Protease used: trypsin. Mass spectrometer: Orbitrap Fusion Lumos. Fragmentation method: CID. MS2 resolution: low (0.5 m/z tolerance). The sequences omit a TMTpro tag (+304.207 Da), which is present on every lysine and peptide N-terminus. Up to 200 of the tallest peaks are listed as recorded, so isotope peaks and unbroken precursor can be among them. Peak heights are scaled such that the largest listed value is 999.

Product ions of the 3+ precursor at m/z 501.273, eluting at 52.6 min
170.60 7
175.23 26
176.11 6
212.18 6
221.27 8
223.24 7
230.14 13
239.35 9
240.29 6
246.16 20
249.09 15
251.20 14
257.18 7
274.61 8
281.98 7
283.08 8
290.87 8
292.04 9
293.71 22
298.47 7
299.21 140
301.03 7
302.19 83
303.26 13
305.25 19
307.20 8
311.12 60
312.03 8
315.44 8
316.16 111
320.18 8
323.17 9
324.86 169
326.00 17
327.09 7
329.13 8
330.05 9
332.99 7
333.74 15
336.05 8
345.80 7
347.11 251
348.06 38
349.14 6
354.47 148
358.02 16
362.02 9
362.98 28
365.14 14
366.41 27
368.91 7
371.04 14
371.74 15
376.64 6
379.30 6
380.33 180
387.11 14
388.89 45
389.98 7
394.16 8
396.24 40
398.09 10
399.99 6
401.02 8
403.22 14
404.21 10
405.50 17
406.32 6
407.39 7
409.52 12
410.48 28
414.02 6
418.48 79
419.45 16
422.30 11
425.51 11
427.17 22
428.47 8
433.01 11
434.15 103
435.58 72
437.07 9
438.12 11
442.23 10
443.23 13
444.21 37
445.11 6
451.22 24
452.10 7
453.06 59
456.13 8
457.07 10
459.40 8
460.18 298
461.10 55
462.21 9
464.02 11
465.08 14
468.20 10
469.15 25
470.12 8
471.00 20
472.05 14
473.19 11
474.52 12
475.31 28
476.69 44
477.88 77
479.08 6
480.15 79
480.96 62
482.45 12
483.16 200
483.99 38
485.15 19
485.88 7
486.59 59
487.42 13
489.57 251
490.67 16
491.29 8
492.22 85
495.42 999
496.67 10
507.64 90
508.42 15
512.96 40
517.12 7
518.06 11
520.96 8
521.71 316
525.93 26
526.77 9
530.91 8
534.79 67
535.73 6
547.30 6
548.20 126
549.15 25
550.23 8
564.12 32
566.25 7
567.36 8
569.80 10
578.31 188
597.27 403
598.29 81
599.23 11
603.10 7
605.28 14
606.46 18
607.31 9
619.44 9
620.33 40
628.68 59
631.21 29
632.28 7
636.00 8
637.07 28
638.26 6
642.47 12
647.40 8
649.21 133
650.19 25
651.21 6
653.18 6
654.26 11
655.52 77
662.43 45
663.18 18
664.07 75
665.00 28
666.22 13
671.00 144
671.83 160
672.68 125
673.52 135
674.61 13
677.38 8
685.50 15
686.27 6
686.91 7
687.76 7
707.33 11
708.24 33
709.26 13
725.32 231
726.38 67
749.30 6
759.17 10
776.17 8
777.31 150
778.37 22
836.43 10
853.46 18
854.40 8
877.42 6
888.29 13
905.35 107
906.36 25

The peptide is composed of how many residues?
A total of 10 residues.

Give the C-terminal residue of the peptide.
Arginine (R).

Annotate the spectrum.
347.11 -> y(3) +TAR; 460.18 -> y(4) +I; 597.27 -> y(5) +H; 299.21 -> y(5)(2+); 725.32 -> y(6) +Q; 427.17 -> y(7)(2+) +Q; 534.79 -> y(9)(2+) +NT; 434.15 -> b(1) +E; 548.20 -> b(2) +N; 649.21 -> b(3) +T; 777.31 -> b(4) +Q; 905.35 -> b(5) +Q; 521.71 -> b(6)(2+) +H; 578.31 -> b(7)(2+) +I; 631.21 -> b(3)-18; 495.42 -> parent-18(3+); 461.10 -> y(4) iso1; 549.15 -> b(2) iso1; 598.29 -> y(5) iso1; 632.28 -> b(3)-18 iso1; 650.19 -> b(3) iso1; 726.38 -> y(6) iso1; 778.37 -> b(4) iso1; 906.36 -> b(5) iso1

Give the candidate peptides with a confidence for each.
ENTQQHITAR
P(correct): 99%

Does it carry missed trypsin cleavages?
Count: 0.

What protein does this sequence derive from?
Cathepsin G (CTSG, P08311), residues 83 to 92.